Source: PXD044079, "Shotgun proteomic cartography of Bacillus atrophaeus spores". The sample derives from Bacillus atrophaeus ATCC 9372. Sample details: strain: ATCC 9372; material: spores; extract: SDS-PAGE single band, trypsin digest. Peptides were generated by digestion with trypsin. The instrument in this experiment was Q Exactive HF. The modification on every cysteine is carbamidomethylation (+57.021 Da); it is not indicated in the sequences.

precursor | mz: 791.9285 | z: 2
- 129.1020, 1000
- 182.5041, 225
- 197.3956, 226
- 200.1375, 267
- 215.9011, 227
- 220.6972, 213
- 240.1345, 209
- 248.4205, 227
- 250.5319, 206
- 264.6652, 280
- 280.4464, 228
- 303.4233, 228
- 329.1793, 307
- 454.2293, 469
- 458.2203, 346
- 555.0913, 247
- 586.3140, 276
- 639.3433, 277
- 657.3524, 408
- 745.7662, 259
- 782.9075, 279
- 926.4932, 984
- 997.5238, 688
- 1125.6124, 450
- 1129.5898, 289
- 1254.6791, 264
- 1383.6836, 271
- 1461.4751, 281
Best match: AKEEKAPVYIYGSK
Match probability: 0.90
Precursor mass error: +1.4 ppm | Intensity explained: 65% | Bond coverage: 6 of 13 | Protein's organism: Bacillus atrophaeus | Observed mass: 1581.842 Da
Annotation: 129.1020 is y(1)-H2O | 200.1375 is b(2) | 329.1793 is b(3) | 454.2293 is y(4) | 458.2203 is b(4) | 586.3140 is b(5) | 639.3433 is b(6)-H2O | 657.3524 is b(6) | 782.9075 is precursor-H2O^2+ | 926.4932 is y(8) | 997.5238 is y(9) | 1125.6124 is y(10) | 1254.6791 is y(11) | 1383.6836 is y(12)